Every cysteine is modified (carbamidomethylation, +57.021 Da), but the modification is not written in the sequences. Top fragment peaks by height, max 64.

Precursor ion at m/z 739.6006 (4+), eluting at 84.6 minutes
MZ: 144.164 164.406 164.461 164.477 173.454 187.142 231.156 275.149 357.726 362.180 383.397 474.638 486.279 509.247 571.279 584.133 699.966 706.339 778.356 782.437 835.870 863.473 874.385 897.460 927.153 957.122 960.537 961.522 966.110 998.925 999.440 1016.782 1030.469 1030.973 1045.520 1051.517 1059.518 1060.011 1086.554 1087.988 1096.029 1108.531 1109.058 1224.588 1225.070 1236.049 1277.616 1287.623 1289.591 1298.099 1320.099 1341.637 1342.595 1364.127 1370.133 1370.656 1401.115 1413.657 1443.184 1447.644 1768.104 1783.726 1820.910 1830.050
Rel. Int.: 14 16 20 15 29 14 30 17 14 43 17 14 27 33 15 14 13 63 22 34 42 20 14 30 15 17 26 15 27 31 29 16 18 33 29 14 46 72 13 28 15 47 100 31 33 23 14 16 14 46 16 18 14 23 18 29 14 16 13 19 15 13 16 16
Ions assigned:
275.149	z3 +GSK
362.180	z4 +S
509.247	z5 +F
960.537	z9
1030.469	z18(2+)
1087.988	z19(2+) +D
1236.049	z22(2+) +QPA
1320.099	z24(2+) +PA
231.156	c2 +GR
486.279	c5 +SPA
782.437	c8 +QPA
897.460	c9 +D
778.356	c14(2+)
835.870	c15(2+) +D
998.925	c18(2+) +DPN
1224.588	c22(2+)
1298.099	c23(2+) +F
1341.637	c24(2+) +S
1370.133	c25(2+) +G
1413.657	c26(2+) +S
1030.973	z18(2+) iso1
Possible sequences:
  GRSPAQPADREEEDDDPNLPIQFSGSK, 0.99
Elemental formula: C123H191N37O48
Mass error: +3.1 ppm
Matched intensity: 37%
Bond coverage: 13 of 26
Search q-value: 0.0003
Protein match: Ubiquinol-cytochrome c reductase complex assembly factor 4 (Uqcc4, Q6RUT7)
Organism: Mus musculus

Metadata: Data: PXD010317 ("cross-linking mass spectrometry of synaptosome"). The sample analysed here came from Mus musculus. Conditions of this sample: run type: fraction series; strain: C57BL/6; material: cerebellum; extract: synaptosome fraction; treatment: DSSO cross-linking; fraction: SCX fraction 18. The protein sample was treated with trypsin for digestion. Acquired on LTQ Orbitrap Elite with ETD.